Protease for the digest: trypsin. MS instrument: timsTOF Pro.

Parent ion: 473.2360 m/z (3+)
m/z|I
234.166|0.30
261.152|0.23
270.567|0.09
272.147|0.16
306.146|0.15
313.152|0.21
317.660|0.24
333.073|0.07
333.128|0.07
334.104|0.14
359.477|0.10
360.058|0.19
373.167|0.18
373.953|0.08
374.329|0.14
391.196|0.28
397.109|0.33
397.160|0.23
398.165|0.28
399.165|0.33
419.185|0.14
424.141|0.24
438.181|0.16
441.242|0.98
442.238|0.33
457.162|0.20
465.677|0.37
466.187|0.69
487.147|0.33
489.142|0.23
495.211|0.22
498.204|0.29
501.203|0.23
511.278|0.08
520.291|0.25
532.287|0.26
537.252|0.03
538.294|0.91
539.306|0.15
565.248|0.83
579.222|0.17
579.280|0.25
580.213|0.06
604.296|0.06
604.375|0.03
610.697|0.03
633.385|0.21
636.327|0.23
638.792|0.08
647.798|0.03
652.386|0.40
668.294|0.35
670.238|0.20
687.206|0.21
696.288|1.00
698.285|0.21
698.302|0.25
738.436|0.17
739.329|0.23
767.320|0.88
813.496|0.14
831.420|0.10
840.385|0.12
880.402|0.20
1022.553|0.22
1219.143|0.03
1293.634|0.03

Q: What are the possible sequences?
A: {"VC[+57.0215]HPAMALPFFK": "almost certain, 99%"}

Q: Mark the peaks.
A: 441.242 is y3, 538.294 is y4, 511.278 is y9 2+, 397.160 is b3, 565.248 is b5, 696.288 is b6, 767.320 is b7, 880.402 is b8, 537.252 is a5, 668.294 is a6, 739.329 is a7

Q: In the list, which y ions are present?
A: y3, y4 and y9.

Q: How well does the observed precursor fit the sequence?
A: m/z calculated: 473.2422. Resulting error: -13.0 ppm.

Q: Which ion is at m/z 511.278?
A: Peak m/z 511.278 -> y9 2+: the last 9 residues (PAMALPFFK), charge 2+.